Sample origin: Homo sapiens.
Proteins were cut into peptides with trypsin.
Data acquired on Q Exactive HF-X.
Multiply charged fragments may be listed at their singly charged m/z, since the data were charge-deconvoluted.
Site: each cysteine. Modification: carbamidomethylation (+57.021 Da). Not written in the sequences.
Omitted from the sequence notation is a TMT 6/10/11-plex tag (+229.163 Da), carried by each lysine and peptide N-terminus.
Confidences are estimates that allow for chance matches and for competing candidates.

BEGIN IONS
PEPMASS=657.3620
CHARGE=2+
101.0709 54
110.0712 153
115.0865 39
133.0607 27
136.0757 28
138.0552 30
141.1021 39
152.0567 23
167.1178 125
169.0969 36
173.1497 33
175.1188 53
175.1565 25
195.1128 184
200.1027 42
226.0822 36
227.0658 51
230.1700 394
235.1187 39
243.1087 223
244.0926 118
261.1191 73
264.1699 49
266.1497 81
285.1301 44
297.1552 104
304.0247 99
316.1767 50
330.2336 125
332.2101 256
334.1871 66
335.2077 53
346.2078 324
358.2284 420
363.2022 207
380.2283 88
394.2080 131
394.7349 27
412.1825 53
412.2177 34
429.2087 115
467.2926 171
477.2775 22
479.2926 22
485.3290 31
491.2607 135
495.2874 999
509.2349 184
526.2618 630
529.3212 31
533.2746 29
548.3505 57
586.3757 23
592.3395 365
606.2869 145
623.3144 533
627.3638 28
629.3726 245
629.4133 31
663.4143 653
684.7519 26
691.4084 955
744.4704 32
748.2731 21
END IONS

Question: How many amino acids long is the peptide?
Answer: Its length is 10 residues.

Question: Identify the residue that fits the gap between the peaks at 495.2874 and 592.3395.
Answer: Taking the difference yields 97.0521, in agreement with proline (P), residue mass 97.0528.

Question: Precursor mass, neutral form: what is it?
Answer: 1312.709 Da, the result of (m/z minus 1.00728) times 2.

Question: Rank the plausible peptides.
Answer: QHPVPPPAQN
Estimated confidence: 99%
Lower-ranked matches: n/a

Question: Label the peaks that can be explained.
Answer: 133.0607 [y1+] | 261.1191 [y2+] | 429.2087 [y4+] | 526.2618 [y5+] | 623.3144 [y6+] | 358.2284 [b1+] | 495.2874 [b2+] | 592.3395 [b3+] | 691.4084 [b4+] | 394.7349 [b5++] | 243.1087 [y2-H2O+] | 244.0926 [y2-NH3+] | 412.1825 [y4-NH3+] | 509.2349 [y5-NH3+] | 606.2869 [y6-NH3+] | 477.2775 [b2-H2O+] | 330.2336 [a1+] | 467.2926 [a2+] | 663.4143 [a4+] | 141.1021 [int PA-CO] | 167.1178 [int PP-CO] | 169.0969 [int PA] | 195.1128 [int PP] | 200.1027 [int AQ] | 235.1187 [int HP] | 266.1497 [int PPA] | 297.1552 [int PAQ] | 334.1871 [int HPV] | 363.2022 [int PPPA] | 394.2080 [int PPAQ] | 491.2607 [int PPPAQ] | 101.0709 [imm(Q)] | 110.0712 [imm(H)] | 230.1700 [cleaved tag]

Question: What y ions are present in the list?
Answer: y1, y2, y4, y5 and y6.

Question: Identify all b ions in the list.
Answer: b1, b2, b3, b4 and b5.